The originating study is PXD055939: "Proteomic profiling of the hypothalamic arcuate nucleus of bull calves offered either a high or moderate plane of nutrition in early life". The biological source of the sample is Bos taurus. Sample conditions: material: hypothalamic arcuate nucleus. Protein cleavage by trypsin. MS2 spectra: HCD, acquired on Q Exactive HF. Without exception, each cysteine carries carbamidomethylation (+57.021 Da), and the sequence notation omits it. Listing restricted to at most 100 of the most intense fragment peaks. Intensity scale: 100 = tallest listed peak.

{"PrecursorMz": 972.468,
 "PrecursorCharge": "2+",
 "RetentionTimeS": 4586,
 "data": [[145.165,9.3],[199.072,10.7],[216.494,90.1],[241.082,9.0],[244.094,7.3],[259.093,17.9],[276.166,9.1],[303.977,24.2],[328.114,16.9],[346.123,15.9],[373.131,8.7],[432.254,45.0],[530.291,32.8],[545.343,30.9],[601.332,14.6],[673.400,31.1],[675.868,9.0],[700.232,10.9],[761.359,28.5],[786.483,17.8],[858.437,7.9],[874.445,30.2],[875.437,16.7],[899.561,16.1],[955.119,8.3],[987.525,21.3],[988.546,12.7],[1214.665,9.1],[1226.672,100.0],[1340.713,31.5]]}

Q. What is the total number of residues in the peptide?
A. Number of residues: 17.

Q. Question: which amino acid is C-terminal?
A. Arginine, symbol R.

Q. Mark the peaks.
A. 276.17: y2, 432.25: y4, 545.34: y5, 673.40: y6, 786.48: y7, 899.56: y8, 1226.67: y11, 1340.71: y12, 346.12: b3, 199.07: b2-18, 328.11: b3-18, 700.23: b6-18, 241.08: EE-18 internal, 244.09: EN internal, 259.09: EE internal

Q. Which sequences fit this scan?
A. ESEEENPDDLIQLGVTR
Certainty: 99%
Could also be: none

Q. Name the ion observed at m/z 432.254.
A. The ion observed at m/z 432.254 is y4. It represents the last 4 residues (GVTR), charge 1+.

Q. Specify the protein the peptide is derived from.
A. Calcitonin gene-related peptide type 1 receptor (CALCRL, A6QP74), residues 23 to 39.